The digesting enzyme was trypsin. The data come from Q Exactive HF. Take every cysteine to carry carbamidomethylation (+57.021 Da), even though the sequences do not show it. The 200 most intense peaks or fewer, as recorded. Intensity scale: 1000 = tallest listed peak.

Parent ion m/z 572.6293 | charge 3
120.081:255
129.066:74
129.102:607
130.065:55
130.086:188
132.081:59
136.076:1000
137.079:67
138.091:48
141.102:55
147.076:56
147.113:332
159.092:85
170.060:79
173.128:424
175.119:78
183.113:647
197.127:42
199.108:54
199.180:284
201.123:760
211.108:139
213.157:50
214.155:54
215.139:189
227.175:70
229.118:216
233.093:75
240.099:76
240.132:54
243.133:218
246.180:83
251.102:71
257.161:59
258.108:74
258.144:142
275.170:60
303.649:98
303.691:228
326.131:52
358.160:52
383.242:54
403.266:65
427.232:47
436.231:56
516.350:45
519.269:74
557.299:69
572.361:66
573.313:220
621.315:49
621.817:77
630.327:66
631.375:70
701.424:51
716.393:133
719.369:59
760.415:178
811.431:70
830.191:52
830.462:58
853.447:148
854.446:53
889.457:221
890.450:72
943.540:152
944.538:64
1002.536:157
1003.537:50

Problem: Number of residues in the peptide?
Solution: Peptide length = 14 residues.

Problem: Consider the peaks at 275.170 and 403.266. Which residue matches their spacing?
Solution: The peaks are 128.096 apart, matching lysine (K) with residue mass 128.095.

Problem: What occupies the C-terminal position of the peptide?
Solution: Lysine (K).

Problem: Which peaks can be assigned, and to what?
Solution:
y1-H2O: 129.102
y1-NH3: 130.086
y2^2: 138.091
y1: 147.113
a2: 201.123
b2-H2O: 211.108
b2: 229.118
y2-H2O: 257.161
y2-NH3: 258.144
y2: 275.170
b3-H2O: 326.131
int DLE: 358.160
y3: 403.266
y7-H2O^2: 436.231
y4: 516.350
y9-NH3^2: 557.299
y10-H2O^2: 621.315
y10-NH3^2: 621.817
y10^2: 630.327
y5: 631.375
y6: 760.415
y7: 889.457
y8: 1002.536
y8+i: 1003.537

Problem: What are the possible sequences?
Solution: EVDLEQLEEDLKQK
P(correct): 0.99

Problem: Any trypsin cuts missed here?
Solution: 1 (after K12).